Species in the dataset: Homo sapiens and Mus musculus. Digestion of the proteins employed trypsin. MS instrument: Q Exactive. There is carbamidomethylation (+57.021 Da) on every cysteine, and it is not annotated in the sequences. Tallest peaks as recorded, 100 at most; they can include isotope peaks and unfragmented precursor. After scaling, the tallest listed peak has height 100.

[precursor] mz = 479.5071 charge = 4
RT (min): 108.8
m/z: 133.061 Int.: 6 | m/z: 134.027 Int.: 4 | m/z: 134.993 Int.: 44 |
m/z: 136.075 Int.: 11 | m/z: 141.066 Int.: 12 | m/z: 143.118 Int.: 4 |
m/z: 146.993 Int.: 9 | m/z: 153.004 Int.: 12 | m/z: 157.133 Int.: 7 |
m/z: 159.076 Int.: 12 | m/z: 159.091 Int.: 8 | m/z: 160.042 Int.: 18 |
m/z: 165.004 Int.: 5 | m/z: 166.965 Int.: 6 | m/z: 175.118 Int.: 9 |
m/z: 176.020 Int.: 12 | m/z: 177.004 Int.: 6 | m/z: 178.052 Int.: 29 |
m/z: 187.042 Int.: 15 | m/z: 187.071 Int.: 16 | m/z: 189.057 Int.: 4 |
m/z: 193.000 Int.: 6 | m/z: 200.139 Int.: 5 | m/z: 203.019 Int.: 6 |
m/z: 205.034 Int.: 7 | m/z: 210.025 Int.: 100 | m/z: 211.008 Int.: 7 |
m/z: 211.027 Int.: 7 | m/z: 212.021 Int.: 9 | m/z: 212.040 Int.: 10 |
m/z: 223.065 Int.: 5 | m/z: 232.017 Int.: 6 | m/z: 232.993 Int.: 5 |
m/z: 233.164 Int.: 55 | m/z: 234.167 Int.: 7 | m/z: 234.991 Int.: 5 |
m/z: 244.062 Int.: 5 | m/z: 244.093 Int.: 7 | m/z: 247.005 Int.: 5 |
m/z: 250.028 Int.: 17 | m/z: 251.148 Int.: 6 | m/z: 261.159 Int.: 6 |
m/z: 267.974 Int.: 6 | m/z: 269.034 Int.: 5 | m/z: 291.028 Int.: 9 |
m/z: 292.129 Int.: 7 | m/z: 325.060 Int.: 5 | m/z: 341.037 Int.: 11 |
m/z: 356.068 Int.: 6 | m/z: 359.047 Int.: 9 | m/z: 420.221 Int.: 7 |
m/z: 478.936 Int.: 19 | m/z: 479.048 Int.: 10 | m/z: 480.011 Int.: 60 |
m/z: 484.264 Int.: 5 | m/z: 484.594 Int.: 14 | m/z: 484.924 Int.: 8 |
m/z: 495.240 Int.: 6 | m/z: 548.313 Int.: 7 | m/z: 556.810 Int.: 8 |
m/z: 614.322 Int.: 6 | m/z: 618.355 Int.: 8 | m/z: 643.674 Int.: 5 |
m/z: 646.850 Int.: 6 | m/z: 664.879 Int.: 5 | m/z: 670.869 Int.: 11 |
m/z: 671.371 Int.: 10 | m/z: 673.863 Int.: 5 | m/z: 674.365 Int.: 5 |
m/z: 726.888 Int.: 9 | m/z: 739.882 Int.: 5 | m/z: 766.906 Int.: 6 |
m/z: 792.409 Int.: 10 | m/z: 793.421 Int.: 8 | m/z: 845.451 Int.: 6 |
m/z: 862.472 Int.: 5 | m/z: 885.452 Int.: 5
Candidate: FIADQLDHLNVTKKWS - 0.99
Mods: none | Molecular formula: C88H135N23O25 | Calculated mass: 1913.9999 Da | Mass error: -0.3 ppm | Share of listed intensity explained: 19% | Bond coverage: 9 of 15 | Protein match: Large ribosomal subunit protein mL63 (MRPL57, Q9BQC6) | Residues: 87-102 | Species: Homo sapiens | Observed mass: 1913.999 Da
Fragment annotation: 159.091 = W immonium | 233.164 = a2 | 234.167 = a2 M+1 | 261.159 = b2 | 292.129 = y2 | 420.221 = y3 | 548.313 = y4 | 556.810 = y9^2 | 614.322 = y10^2 | 670.869 = y11^2 | 671.371 = y11^2 M+1 | 739.882 = b13-NH3^2 | 792.409 = y13^2 | 845.451 = y7-NH3 | 862.472 = y7